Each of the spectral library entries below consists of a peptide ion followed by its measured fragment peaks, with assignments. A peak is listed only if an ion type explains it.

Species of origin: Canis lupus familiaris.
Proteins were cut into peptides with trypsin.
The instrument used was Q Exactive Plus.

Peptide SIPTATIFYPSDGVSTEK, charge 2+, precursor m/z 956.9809
1615.775 = 3 [y15]
1514.739 = 7 [y14]
1443.698 = 12 [y13]
1342.649 = 14 [y12]
1229.571 = 50 [y11]
1082.499 = 43 [y10]
919.437 = 100 [y9]
901.417 = 9 [y9-H2O]
847.921 = 3 [y16-H2O(2+)]
822.389 = 5 [y8]
735.352 = 7 [y7]
631.344 = 5 [internal PTATIF]
620.325 = 25 [y6]
553.299 = 7 [b6-H2O]
543.241 = 5 [internal PSDGVS]
484.276 = 7 [internal PTATI]
464.236 = 26 [y4]
456.210 = 8 [internal PSDGV]
452.249 = 3 [b5-H2O]
377.206 = 6 [y3]
371.192 = 26 [internal PTAT]
362.207 = 3 [internal TIF]
357.141 = 4 [internal PSDG]
300.120 = 6 [internal PSD]
280.166 = 2 [b3-H2O]
270.144 = 19 [internal PTA]
258.144 = 4 [y2-H2O]
252.134 = 29 [internal PTA-H2O]
215.139 = 3 [internal TI]
201.124 = 6 [b2]
199.108 = 22 [internal PT]
173.129 = 18 [a2]
173.093 = 3 [internal TA]
171.113 = 13 [internal PT-CO]
147.113 = 5 [y1]
136.076 = 4 [Y immonium]
Probability correct: 99%